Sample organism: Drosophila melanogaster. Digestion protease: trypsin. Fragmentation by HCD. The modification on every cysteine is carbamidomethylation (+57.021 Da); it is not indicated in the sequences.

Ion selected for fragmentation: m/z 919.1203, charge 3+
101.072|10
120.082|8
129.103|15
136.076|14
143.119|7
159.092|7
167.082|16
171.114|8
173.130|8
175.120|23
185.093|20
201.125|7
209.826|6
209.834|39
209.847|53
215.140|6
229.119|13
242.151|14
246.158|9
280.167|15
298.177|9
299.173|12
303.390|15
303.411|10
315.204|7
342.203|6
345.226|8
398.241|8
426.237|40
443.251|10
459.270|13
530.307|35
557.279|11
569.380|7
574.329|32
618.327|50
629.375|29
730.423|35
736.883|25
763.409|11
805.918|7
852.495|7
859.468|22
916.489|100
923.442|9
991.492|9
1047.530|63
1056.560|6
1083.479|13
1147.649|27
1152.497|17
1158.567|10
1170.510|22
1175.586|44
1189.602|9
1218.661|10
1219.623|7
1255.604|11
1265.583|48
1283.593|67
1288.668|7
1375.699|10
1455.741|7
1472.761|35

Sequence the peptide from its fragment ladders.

The precursor is at m/z 919.1203, its charge is 3+, and its neutral mass is 2754.339 Da.

y series from the C-terminal end, starting value H2O + H+ (19.018):
y1 175.120: +156.102 = R
y2 246.158: +71.038 = A
y3 345.226: +99.068 = V
y4 459.270: +114.044 = N
y5 530.307: +71.037 = A
y6 629.375: +99.068 = V
y7 730.423: +101.048 = T
y8 859.468: +129.045 = E
y9 916.489: +57.021 = G
y10 1047.530: +131.041 = M
y11 1175.586: +128.056 = Q
y12 1288.668: +113.082 = L/I
y13 1375.699: +87.031 = S
y14 1472.761: +97.062 = P
Taking the last y ion from MH+ leaves 1282.59 = a gap that this step does not resolve

Take a proton (1.007) as the start and read the b series from the N-terminus:
b2 171.114: +170.107 = tentatively A + V, or G + L/I, order unknown
b3 299.173: +128.059 = Q
b4 398.241: +99.068 = V
b ion 763.409: +365.168 = a gap that this step does not resolve
b ion 923.442: +160.033 = C(+57.02)
b ion 1083.479: +160.037 = C(+57.02)
b ion 1170.510: +87.031 = S
b ion 1283.593: +113.083 = L/I

That gives (170.107 Da)QV(365.168 Da)CCSLPSLQMGETVANVAR; these steps do not settle the rest. I and L are not distinguished.

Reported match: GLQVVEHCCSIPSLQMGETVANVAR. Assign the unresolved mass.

170.107 = GL (calculated 170.106)
365.168 = VEH (calculated 365.170)
Total: 2754.325 Da calculated, 2754.339 Da from the precursor.

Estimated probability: 99%
Explained peaks:
101.072	immonium Q
143.119	a2
167.082	internal PS-18
171.114	b2
173.130	internal SI-28
175.120	y1
185.093	internal PS
201.125	internal SI
229.119	internal VE
242.151	internal LQ
246.158	y2
280.167	internal SIP-18
298.177	internal SIP
299.173	b3
345.226	y3
398.241	b4
426.237	internal PSLQ
459.270	y4
530.307	y5
557.279	internal PSLQM
629.375	y6
730.423	y7
736.883	y14^2+
763.409	b7
859.468	y8
916.489	y9
923.442	b8
1047.530	y10
1083.479	b9
1152.497	b10-18
1158.567	y11-17
1170.510	b10
1175.586	y11
1255.604	b23^2+
1265.583	b11-18
1283.593	b11
1288.668	y12
1375.699	y13
1455.741	y14-17
1472.761	y14